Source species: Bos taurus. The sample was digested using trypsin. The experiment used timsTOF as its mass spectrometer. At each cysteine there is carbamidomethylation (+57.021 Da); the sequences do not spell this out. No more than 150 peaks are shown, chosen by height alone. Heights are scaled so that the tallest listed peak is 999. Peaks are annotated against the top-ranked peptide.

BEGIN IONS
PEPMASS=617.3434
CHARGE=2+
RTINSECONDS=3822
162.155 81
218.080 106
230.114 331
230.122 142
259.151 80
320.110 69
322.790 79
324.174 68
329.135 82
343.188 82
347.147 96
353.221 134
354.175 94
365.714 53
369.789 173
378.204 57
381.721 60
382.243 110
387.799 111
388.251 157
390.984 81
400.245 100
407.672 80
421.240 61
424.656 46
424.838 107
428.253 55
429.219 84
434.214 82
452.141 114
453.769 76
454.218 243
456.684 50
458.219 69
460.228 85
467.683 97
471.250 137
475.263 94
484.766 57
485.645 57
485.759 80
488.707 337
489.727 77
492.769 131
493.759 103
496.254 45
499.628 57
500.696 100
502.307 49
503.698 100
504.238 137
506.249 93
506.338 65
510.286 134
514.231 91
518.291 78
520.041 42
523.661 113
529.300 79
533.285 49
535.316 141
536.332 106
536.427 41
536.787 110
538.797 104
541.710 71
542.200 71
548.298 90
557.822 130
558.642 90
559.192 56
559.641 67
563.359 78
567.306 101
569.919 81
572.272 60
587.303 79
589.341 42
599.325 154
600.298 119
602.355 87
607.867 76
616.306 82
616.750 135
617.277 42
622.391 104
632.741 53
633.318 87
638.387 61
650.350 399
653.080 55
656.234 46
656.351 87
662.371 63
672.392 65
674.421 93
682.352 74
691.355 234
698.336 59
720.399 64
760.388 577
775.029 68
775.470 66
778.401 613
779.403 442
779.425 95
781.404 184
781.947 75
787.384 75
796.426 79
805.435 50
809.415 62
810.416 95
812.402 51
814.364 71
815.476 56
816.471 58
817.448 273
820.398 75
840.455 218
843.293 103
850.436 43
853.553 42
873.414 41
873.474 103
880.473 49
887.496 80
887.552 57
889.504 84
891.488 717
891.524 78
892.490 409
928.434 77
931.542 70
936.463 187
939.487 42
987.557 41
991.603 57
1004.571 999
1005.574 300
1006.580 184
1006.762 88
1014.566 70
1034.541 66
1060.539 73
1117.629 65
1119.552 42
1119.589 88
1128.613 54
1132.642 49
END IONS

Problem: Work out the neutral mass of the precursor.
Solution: M = (m/z − 1.00728) × 2 = 1232.672 Da.

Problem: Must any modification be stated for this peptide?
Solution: No, there is none to report.

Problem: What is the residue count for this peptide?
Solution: It has 10 residues.

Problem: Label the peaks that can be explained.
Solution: 388.251 is y3 +LQK, 535.316 is y4 +F, 650.350 is y5 +D, 778.401 is y6 +Q, 891.488 is y7 +I, 1004.571 is y8 +I, 1132.642 is y9 +Q, 230.114 is b2 +TQ, 518.291 is y4-NH3, 633.318 is y5-NH3, 760.388 is y6-H2O, 873.474 is y7-H2O, 987.557 is y8-NH3, 557.822 is y9-H2O 2+, 567.306 is b5-NH3, 682.352 is b6-NH3, 504.238 is int. IQDF, 779.403 is y6 iso1, 892.490 is y7 iso1, 1005.574 is y8 iso1, 1006.580 is y8 iso2

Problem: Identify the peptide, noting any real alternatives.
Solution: TQIIQDFLQK 0.99

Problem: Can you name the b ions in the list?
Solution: b2.

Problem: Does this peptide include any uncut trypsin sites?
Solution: There are none.

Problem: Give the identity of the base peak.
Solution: For m/z 1004.571, the assignment is y8: the last 8 residues (IIQDFLQK), charge 1+.